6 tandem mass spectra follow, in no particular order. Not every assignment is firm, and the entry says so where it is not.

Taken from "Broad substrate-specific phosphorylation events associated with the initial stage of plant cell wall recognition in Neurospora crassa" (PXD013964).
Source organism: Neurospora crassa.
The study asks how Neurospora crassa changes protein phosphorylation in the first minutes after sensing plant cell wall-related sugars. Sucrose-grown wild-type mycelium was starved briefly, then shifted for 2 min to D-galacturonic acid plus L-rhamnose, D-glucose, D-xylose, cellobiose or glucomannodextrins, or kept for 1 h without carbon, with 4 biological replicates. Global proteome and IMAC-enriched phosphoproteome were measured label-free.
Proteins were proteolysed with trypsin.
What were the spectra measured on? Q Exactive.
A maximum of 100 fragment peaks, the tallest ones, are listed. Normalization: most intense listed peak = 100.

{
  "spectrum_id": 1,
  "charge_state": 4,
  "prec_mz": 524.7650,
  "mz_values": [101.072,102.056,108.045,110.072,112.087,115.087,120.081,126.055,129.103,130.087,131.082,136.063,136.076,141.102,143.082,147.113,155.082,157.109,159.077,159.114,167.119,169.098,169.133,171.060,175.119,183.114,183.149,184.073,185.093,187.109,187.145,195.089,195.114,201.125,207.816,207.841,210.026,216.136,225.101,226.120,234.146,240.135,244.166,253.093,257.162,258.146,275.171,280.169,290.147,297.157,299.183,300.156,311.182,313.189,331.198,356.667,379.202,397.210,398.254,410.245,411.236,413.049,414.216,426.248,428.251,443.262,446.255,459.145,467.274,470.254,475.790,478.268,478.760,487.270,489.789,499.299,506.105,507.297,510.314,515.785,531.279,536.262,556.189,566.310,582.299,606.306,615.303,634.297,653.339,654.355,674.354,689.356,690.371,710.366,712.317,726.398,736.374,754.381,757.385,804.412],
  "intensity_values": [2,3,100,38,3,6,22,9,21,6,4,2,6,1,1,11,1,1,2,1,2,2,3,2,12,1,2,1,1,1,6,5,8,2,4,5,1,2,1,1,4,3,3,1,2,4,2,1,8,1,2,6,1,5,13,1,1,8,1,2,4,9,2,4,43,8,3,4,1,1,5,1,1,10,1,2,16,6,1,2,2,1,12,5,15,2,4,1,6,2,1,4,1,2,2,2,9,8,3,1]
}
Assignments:
ion	m/z
imm(Q)	101.072
imm(H)	110.072
imm(R-NH3)	112.087
a2	115.087
y1-H2O	129.103
y1-NH3	130.087
b2	143.082
y1	147.113
int APG	226.120
y2-H2O	257.162
y2-NH3	258.146
y2	275.171
int PAQ	297.157
b3	299.183
int PGR	311.182
y4	443.262
b5	467.274
y9-H3PO4²⁺	487.270
y9²⁺	536.262
y11-H3PO4²⁺	566.310
b6	582.299
y11²⁺	615.303
b7	653.339
b8-H2O	736.374
b8	754.381
Best hit: AARPADATISAPGRHT[+79.9663]PAQK
Conf.: 0.98
Could also be: none found
Modified residues: phosphorylation on T16
Formula: C85H143N30O30P
Precursor error: -0.7 ppm
Bonds covered: 11 of 19
From protein: Uncharacterized protein (NCU09898, Q7S201)
Observed mass: 2095.031 Da

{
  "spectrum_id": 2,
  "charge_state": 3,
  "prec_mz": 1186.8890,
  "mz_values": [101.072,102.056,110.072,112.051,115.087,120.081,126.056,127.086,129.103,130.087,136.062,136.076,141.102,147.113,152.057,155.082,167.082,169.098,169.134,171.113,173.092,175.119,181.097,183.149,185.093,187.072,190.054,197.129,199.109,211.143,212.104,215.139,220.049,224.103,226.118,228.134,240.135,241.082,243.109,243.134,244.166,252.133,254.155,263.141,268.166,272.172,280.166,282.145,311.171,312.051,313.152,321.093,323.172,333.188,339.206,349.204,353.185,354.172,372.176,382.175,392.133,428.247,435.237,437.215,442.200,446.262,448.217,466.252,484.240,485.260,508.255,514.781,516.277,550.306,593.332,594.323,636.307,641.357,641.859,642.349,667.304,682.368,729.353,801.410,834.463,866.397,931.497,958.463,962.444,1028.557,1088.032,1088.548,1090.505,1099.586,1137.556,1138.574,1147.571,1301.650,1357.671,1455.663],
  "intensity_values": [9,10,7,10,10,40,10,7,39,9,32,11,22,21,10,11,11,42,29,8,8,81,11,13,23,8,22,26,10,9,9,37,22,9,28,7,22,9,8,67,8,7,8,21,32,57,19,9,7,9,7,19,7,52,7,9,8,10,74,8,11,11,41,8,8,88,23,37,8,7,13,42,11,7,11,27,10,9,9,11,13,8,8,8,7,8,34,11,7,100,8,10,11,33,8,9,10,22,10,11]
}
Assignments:
ion	m/z
imm(Q)	101.072
imm(E)	102.056
imm(Y)	136.076
y1	175.119
b2-H2O	226.118
int PAA	240.135
int APV	268.166
int PSP	282.145
int QPS	313.152
int PQP	323.172
int AAPV	339.206
int PSPA	353.185
y3	435.237
b4-H3PO4	442.200
y8²⁺	466.252
int PVTAD	484.240
y9²⁺	514.781
y10²⁺	550.306
int PPPSSK	594.323
b6-H3PO4	667.304
y7	834.463
y8	931.497
y9	1028.557
y21²⁺	1088.032
b11-H3PO4	1090.505
y10	1099.586
y22²⁺	1137.556
y12	1301.650
b14-H3PO4	1357.671
b14	1455.663
Best hit: DKES[+79.9663]PQPSPAAPVAPVTADTSMSDAPPPSSKPYR
Conf.: 0.80
Could also be: DKESPQPS[+79.9663]PAAPVAPVTADTSMSDAPPPSSKPYR [0.10]
The peaks do not settle the modification site.
From protein: Bromodomain protein-3 (bdp-3, V5IPQ4)
Observed mass: 3557.645 Da

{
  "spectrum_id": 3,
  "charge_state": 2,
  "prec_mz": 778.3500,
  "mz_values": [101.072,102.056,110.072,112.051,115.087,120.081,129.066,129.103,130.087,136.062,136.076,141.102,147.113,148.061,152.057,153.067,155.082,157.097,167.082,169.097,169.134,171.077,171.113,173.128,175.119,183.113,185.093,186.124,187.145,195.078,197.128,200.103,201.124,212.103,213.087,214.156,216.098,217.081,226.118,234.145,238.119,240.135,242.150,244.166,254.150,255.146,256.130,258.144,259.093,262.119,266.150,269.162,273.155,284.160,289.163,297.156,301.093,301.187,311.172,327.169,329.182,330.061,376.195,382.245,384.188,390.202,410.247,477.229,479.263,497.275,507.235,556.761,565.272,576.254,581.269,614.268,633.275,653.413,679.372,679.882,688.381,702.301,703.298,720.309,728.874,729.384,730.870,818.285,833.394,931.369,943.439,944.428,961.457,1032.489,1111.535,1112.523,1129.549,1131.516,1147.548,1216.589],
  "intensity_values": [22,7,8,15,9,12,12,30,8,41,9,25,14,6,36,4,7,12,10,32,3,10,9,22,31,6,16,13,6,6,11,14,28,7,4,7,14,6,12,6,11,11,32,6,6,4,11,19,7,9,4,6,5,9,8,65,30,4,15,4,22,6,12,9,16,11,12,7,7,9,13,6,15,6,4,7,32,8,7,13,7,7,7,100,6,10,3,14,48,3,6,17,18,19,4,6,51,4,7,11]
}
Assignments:
ion	m/z
a2	101.072
b2	129.066
y1	175.119
a3	214.156
int SPA-H2O	238.119
int GLS-H2O	240.135
b3	242.150
int SPA	256.130
int GLS	258.144
y2	289.163
int PAQ	297.156
a4	301.187
b4-H2O	311.172
b4	329.182
y3	376.195
int SPAQ	384.188
b6-H2O	479.263
b6	497.275
y4	507.235
y11-H3PO4²⁺	565.272
y5-H3PO4	576.254
y11²⁺	614.268
y6-H3PO4	633.275
y7-H3PO4	720.309
y7	818.285
y8-H3PO4	833.394
y8	931.369
y9-H3PO4	961.457
y10-H3PO4	1032.489
y11-H3PO4	1129.549
y12-H3PO4	1216.589
Best hit: AGLSPAQISGS[+79.9663]MSNR
Conf.: 0.95
Could also be: none found
Modified residues: phosphorylation on S11
Formula: C59H103N20O25PS
Precursor error: -0.5 ppm
Bonds covered: 10 of 14
From protein: GTPase Ras2p (NCU06111, Q7S5H7)
Observed mass: 1554.685 Da

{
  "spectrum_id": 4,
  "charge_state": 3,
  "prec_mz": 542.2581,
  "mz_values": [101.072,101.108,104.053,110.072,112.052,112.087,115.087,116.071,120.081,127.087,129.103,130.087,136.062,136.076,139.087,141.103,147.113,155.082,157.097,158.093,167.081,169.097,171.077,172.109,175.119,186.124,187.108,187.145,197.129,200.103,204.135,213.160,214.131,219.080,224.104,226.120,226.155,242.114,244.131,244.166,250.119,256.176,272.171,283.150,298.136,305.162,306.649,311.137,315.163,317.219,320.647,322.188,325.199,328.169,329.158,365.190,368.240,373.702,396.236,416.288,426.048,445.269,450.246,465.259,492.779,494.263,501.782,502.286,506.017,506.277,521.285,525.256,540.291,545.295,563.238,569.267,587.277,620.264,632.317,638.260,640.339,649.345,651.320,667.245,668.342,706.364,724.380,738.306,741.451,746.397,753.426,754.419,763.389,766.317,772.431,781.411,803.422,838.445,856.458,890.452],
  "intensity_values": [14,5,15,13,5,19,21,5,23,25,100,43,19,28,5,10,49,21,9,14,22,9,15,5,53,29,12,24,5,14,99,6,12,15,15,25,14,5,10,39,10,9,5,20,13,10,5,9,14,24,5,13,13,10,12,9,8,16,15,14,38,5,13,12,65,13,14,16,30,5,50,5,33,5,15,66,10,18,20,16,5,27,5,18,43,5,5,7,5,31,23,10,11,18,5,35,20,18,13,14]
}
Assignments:
ion	m/z
imm(Q)	101.072
imm(R-NH3)	112.087
imm(F)	120.081
y1-NH3	158.093
y1	175.119
b2	214.131
int SGP-H2O	224.104
int SGP	242.114
b3-H3PO4	283.150
y2-NH3	305.162
y2	322.188
y6-NH3²⁺	365.190
y6²⁺	373.702
b4-H3PO4	396.236
y3	450.246
y4	521.285
b6-H3PO4	540.291
b5-H2O	563.238
b6-H2O	620.264
y5-NH3	632.317
b6	638.260
y5	649.345
b8-H3PO4	724.380
y6	746.397
y7	803.422
y8	890.452
Best hit: RGS[+79.9663]ISGPSGPQAQFR
Conf.: 0.95
Could also be: none found
Modified residues: phosphorylation on S3
Formula: C65H106N23O24P
Precursor error: +0.4 ppm
Bonds covered: 10 of 14
From protein: Spindle assembly checkpoint component MAD1 (NCU04428, Q7RZ46)
Observed mass: 1623.752 Da

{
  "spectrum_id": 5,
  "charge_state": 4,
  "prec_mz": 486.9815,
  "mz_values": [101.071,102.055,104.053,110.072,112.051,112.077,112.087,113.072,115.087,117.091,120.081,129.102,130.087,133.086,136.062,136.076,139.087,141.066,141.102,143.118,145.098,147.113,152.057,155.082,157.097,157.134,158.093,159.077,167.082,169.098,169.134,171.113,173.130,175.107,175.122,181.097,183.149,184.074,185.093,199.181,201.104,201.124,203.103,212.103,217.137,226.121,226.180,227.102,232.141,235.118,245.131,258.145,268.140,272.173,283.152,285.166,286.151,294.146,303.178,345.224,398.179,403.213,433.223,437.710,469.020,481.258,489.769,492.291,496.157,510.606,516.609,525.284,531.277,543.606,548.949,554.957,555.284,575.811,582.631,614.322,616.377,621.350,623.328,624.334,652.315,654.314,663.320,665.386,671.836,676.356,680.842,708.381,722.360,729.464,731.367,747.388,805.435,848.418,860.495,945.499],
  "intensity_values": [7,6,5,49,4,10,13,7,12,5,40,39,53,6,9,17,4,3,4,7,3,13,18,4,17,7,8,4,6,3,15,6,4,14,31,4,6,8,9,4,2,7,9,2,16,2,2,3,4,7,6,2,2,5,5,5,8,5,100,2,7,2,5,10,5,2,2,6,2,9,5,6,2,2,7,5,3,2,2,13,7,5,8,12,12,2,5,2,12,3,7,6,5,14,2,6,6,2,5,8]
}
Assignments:
ion	m/z
imm(Q)	101.071
imm(H)	110.072
imm(R-NH3)	112.087
y1-NH3	158.093
a2	175.107
y1	175.122
b2-H2O	185.093
b2	203.103
y2-H2O	285.166
y2-NH3	286.151
y2	303.178
y7²⁺	433.223
y8-NH3²⁺	481.258
y8²⁺	489.769
int DGRS[+79.9663]	496.157
y9²⁺	525.284
y10²⁺	575.811
y11²⁺	624.334
y5	652.315
y7-NH3	848.418
Best hit: TTDGRS[+79.9663]PTAIGRPHDQR
Conf.: 0.85
Could also be: TT[+79.9663]DGRSPTAIGRPHDQR [0.10]
The peaks do not settle the modification site.
Modified residues: phosphorylation on S6
Formula: C75H126N29O30P
Precursor error: +0.3 ppm
Bonds covered: 9 of 16
From protein: NOT2/NOT3/NOT5 C-terminal domain-containing protein (NCU11372, V5IQ17)
Observed mass: 1943.897 Da

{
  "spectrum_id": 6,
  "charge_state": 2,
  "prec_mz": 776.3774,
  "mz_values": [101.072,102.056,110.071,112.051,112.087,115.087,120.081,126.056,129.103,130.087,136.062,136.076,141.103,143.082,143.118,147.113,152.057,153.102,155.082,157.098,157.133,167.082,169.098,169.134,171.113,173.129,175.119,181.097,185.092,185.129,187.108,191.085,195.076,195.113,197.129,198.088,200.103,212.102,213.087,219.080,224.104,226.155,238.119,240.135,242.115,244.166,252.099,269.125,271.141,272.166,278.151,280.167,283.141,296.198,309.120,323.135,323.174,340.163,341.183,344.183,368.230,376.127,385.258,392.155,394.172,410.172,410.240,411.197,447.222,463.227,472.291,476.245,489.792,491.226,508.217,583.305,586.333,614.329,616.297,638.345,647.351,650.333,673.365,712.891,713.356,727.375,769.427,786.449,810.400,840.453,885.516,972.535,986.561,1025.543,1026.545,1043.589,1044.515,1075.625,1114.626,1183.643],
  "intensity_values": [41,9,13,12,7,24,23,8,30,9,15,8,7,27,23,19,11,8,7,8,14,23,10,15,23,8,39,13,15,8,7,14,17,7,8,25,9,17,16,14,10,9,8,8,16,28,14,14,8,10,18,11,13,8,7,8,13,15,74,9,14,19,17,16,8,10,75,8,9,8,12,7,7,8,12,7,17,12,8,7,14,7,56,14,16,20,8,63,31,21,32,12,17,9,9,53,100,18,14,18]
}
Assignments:
ion	m/z
imm(Q)	101.072
imm(R-NH3)	112.087
a2	115.087
b2	143.082
y1	175.119
b3	271.141
b4-H3PO4	340.163
y3-NH3	368.230
y3	385.258
b5-H3PO4	411.197
y4	472.291
y5	586.333
y6	673.365
y7-NH3	769.427
y7	786.449
y8	885.516
y9	986.561
y10	1043.589
y11	1114.626
y12-H3PO4	1183.643
Best hit: AAQS[+79.9663]AGTVLSNSPIR
Conf.: 0.99
Could also be: none found
Modified residues: phosphorylation on S4
Formula: C61H107N20O25P
Precursor error: -3.3 ppm
Bonds covered: 12 of 14
From protein: Uncharacterized protein (NCU01729, V5IN99)
Observed mass: 1550.740 Da